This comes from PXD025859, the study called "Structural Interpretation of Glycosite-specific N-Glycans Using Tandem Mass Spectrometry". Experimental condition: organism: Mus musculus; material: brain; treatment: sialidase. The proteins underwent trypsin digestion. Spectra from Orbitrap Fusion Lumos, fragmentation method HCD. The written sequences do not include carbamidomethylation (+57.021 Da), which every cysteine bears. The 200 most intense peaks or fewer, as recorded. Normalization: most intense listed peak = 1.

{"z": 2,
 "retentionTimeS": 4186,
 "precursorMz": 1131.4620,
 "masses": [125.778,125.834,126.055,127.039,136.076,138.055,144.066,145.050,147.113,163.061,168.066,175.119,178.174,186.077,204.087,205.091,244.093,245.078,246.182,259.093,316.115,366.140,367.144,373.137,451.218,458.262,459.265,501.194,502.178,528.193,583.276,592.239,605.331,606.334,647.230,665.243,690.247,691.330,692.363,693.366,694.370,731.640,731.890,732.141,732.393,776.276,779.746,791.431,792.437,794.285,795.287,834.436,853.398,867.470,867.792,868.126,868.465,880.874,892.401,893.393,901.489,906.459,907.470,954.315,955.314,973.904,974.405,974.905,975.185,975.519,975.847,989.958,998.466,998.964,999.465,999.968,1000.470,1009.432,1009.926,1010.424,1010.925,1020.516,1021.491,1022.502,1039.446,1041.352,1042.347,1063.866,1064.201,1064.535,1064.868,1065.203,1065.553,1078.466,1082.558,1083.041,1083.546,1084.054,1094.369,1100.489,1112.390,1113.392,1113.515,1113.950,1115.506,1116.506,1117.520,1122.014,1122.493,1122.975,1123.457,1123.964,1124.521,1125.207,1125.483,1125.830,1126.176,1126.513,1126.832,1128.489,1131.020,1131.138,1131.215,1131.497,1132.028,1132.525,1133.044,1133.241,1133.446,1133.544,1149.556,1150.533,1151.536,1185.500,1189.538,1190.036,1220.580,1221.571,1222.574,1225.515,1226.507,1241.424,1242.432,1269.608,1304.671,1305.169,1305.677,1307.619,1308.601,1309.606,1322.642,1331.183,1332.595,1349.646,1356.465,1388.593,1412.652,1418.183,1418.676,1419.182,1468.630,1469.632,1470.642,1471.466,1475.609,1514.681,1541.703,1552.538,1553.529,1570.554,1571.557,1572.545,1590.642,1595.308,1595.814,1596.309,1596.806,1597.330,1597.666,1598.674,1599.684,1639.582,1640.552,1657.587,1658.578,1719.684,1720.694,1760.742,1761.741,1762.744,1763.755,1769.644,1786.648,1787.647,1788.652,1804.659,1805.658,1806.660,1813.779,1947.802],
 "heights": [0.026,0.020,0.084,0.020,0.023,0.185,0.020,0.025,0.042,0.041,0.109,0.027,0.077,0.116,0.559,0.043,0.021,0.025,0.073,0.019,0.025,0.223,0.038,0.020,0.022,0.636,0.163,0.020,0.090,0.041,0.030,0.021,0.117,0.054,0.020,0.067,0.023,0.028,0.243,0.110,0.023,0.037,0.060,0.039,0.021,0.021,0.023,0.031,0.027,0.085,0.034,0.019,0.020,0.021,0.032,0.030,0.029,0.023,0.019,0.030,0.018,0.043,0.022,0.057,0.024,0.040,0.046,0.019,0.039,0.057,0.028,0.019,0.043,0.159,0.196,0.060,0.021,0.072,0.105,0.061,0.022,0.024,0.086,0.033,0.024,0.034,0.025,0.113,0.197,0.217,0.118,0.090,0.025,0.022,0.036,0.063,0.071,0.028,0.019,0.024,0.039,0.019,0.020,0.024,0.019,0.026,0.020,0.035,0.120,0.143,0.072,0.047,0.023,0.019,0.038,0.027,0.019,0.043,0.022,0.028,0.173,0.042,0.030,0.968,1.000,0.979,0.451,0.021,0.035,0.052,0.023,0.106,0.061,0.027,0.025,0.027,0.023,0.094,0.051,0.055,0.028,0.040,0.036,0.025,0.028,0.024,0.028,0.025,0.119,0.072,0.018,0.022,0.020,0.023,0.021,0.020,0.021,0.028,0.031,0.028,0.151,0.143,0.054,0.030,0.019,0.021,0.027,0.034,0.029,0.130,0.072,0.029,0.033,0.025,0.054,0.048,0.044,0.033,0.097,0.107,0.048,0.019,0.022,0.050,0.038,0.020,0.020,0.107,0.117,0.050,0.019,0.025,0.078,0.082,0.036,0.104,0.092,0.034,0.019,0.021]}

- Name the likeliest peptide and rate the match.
  DQ(+0.98)AGEYECSAEN(+0.98)DVSFPDVK
Estimated probability: 0.98

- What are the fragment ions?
  imm. Y at 136.076 | y1 at 147.113 | b2 at 245.078 | y2 at 246.182 | b3 at 316.115 | b4 at 373.137 | y4 at 458.262 | y4 M+1 at 459.265 | b5 at 502.178 | y5 at 605.331 | y5 M+1 at 606.334 | b6-H2O at 647.230 | b6 at 665.243 | y6 at 692.363 | y6 M+1 at 693.366 | y6 M+2 at 694.370 | b7-H2O at 776.276 | y7 at 791.431 | y7 M+1 at 792.437 | b7 at 794.285 | b7 M+1 at 795.287 | y15²⁺ at 880.874 | y8 at 906.459 | y8 M+1 at 907.470 | b8 at 954.315 | b8 M+1 at 955.314 | y17²⁺ at 973.904 | y17²⁺ M+1 at 974.405 | y17²⁺ M+2 at 974.905 | y18²⁺ at 1009.432 | y18²⁺ M+1 at 1009.926 | y18²⁺ M+2 at 1010.424 | y18²⁺ M+3 at 1010.925 | y9 at 1021.491 | y9 M+1 at 1022.502 | b9 at 1041.352 | b9 M+1 at 1042.347 | b10-H2O at 1094.369 | b10 at 1112.390 | b10 M+1 at 1113.392 | y10 at 1150.533 | y10 M+1 at 1151.536 | y11 at 1221.571 | y11 M+1 at 1222.574 | b11 at 1241.424 | b11 M+1 at 1242.432 | y12 at 1308.601 | y12 M+1 at 1309.606 | b12 at 1356.465 | y13 at 1468.630 | y13 M+1 at 1469.632 | y13 M+2 at 1470.642 | b14-H2O at 1552.538 | b14-H2O M+1 at 1553.529 | b14 at 1570.554 | b14 M+1 at 1571.557 | y14 at 1597.666 | y14 M+1 at 1598.674 | y14 M+2 at 1599.684 | b15-H2O at 1639.582 | b15-NH3 at 1640.552 | b15 at 1657.587 | b15 M+1 at 1658.578 | y15 at 1760.742 | y15 M+1 at 1761.741 | y15 M+2 at 1762.744 | y15 M+3 at 1763.755 | b16-H2O at 1786.648 | b16-H2O M+1 at 1787.647 | b16-H2O M+2 at 1788.652 | b16 at 1804.659 | b16 M+1 at 1805.658 | b16 M+2 at 1806.660

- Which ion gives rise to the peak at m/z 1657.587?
  m/z: 1657.587 | Ion: b15 | Description: the first 15 residues (DQAGEYECSAENDVS), charge 1+

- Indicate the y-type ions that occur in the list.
  y1, y2, y4, y5, y6, y7, y8, y9, y10, y11, y12, y13, y14, y15, y17 and y18.